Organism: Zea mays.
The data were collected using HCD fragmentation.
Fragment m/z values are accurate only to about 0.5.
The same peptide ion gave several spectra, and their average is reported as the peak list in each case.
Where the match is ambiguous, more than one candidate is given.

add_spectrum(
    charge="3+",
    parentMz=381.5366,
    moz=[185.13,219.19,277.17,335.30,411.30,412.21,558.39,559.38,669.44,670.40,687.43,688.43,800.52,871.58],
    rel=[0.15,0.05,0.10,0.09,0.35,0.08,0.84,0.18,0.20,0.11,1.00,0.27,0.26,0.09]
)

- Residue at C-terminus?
  R (arginine).

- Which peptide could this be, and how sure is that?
  VGDALEFVHR
Match confidence: secure, 99%

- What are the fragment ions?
  y5-18(2+) (335.30), y3 (411.30), y3 13C (412.21), y4 (558.39), y4 13C (559.38), y5-18 (669.44), y5-18 13C (670.40), y5 (687.43), y5 13C (688.43), y6 (800.52), y7 (871.58)

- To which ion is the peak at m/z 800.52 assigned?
  You are looking at y6 at m/z 800.52, which corresponds to the last 6 residues (LEFVHR), charge 1+.